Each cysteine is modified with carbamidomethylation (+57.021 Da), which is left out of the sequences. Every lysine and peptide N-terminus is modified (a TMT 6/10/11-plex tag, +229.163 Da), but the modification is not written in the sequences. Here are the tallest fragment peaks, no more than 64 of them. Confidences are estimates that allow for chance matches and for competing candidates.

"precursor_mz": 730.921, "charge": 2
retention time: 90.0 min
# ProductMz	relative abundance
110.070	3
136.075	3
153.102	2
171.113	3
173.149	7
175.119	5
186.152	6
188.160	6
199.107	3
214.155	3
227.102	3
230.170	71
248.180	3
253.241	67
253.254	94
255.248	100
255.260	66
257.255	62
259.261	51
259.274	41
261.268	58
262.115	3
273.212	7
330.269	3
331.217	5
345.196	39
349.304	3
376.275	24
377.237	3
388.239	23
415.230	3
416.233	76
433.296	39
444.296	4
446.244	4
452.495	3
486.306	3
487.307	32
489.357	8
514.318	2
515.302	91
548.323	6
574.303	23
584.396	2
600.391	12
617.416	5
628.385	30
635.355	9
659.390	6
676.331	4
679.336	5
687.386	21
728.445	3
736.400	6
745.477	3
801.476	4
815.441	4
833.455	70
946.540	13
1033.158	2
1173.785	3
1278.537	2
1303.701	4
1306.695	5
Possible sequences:
#1 DAVIPTSDGK 99%
Modified residues: only the fixed ones
Chemical formula: C58[13C]8H111N13[15N]2O21
Calculated mass: 1459.8288 Da
Share of listed intensity explained: 43%
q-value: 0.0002
Organism: Mytilus galloprovincialis
Residues the ladder does not order: none
Matched peaks: 376.275 = y1 | 433.296 = y2 | 548.323 = y3 | 635.355 = y4 | 736.400 = y5 | 833.455 = y6 | 946.540 = y7 | 345.196 = b1 | 416.233 = b2 | 515.302 = b3 | 628.385 = b4 | 815.441 = y6-H2O | 388.239 = a2 | 487.307 = a3 | 600.391 = a4 | 230.170 = intact tag

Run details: Organism of origin: Mytilus galloprovincialis. Sample details: material: oocytes; multiplexed conditions: seawater control, DMSO 1.5 M, ethylene glycol 1.5 M, each cryoprotectant with flash freezing or monitored slow freezing; fraction: 3. Enzyme: trypsin. Instrument used: LTQ Orbitrap Elite.